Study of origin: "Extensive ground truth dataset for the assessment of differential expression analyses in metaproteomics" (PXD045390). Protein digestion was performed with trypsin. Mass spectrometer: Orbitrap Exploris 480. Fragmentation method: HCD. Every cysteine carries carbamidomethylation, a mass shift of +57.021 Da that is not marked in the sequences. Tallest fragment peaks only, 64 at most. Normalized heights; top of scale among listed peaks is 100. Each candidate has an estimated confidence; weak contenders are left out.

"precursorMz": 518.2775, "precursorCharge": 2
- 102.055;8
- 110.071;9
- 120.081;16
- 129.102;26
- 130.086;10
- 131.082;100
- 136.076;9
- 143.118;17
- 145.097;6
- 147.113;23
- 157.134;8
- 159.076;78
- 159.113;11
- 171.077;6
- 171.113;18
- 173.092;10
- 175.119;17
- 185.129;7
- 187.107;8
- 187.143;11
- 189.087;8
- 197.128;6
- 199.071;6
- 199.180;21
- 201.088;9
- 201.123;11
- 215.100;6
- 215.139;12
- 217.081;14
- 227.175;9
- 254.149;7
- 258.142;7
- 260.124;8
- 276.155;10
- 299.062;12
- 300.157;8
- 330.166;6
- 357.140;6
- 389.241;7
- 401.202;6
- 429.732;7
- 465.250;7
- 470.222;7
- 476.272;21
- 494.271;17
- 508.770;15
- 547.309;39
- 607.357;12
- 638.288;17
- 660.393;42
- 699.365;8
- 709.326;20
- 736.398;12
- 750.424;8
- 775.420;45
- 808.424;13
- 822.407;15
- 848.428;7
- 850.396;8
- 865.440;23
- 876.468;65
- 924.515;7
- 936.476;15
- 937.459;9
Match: VAEELGYVR
Match probability: 98%
Mods: none; Calculated mass: 1034.5397 Da; Matched intensity: 15%; Backbone bonds with an ion: 6 of 8; Order not shown by the fragments: G6-V8
Identified fragments:
imm(E): 102.055
imm(Y): 136.076
a2: 143.118
b2: 171.113
y1: 175.119
b3: 300.157
y4: 494.271
y5: 607.357
y6: 736.398
y7: 865.440
y8: 936.476
Likely also present: SATDLASLEK [z=2] - y1 147.113, b2 159.076, b3 260.124, y2 276.155, y3 389.241, y4 476.272, y5 547.309, y6 660.393, y7 775.420, y8 876.468